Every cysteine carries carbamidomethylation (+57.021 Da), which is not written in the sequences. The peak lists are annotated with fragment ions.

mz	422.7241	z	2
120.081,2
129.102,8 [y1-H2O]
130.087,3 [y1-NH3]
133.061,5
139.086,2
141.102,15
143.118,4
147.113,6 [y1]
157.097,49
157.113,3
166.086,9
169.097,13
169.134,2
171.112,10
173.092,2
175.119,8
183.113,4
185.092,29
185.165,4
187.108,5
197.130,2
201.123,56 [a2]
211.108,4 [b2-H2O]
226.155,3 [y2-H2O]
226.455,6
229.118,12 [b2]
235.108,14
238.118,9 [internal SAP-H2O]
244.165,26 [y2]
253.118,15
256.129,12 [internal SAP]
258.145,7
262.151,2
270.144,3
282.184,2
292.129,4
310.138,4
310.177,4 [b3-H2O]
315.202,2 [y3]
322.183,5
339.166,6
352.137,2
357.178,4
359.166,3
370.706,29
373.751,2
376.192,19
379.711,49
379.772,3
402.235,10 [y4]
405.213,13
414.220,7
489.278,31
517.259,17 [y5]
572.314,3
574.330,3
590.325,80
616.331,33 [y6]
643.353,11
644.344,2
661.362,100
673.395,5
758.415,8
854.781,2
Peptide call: DLVDSAPK
Posterior probability: 0.99
Chemical formula: C36H61N9O14; Precursor mass error: -0.2 ppm; Cleavages seen: 6 of 7; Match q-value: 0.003

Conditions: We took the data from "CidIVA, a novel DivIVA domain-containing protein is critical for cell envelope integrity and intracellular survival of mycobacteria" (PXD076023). The sample: organism: Mycobacterium smegmatis; material: cell lysate immunoprecipitate; treatment: anti-FLAG pull-down; time: 12 h growth. The enzyme used for digestion was trypsin. Fragment spectra were generated by HCD and measured on orbitrap.